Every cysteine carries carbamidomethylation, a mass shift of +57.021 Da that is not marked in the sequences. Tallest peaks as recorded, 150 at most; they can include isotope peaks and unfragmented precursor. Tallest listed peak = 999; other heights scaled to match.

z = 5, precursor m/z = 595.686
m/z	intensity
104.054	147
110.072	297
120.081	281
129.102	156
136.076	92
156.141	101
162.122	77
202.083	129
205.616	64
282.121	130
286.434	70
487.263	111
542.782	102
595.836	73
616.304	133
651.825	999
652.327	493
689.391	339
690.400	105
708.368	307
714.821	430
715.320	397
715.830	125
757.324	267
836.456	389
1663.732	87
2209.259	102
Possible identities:
* SGHFEQAIKEGEDMIAEEHFGSEKIR (0.90)
Modified residues: none
Theoretical neutral mass: 2973.3927 Da
Backbone bonds with an ion: 9 of 25
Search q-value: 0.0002
Taxon: Homo sapiens
Order not fixed by the main ion series: S1-H3, F4-A7, I8-D13, G21-R26
Fragment annotation: 651.825: y11^2 | 652.327: y11^2+i | 714.821: b13^2 | 715.320: b13^2+i | 836.456: y7 | 689.391: y6 | 708.368: y12^2 | 110.072: immonium H | 120.081: immonium F | 757.324: b7 | 104.054: immonium M | 616.304: y10^2 | 282.121: b3 | 487.263: y8^2 | 690.400: y6+i | 542.782: y9-H2O^2

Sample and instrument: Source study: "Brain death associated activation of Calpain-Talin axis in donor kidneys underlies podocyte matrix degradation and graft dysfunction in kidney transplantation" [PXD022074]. Species sampled: Homo sapiens. Experimental condition: run type: fraction series; material: kidney cortex biopsy, pooled; fraction: gel slice 04. The proteins were cleaved with trypsin. Analysis was carried out on Q Exactive HF.